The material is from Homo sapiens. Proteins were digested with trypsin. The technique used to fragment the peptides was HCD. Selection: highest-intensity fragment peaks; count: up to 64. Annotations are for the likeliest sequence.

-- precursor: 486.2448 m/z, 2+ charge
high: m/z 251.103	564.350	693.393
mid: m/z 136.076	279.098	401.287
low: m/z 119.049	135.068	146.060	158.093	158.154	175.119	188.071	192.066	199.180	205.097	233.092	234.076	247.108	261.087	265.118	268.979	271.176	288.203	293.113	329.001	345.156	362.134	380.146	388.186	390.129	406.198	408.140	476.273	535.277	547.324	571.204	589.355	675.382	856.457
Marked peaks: 175.119 y1 | 288.203 y2 | 401.287 y3 | 564.350 y4 | 693.393 y5 | 856.457 y6 | 279.098 b2 | 408.140 b3 | 571.204 b4 | 158.093 y1-NH3 | 271.176 y2-NH3 | 547.324 y4-NH3 | 675.382 y5-H2O | 261.087 b2-H2O | 390.129 b3-H2O | 251.103 a2 | 380.146 a3 | 265.118 int(YE-CO) | 293.113 int(YE) | 388.186 int(EYL-H2O) | 406.198 int(EYL) | 136.076 imm. Y
Top candidate: N[Deamidated]YEYLIR 0.99
PTMs: deamidation on N1
Mass error: -1.0 ppm
Explained intensity: 90%
Bond coverage: 6 of 6
Taxon: Homo sapiens
Precursor neutral mass: 970.475 Da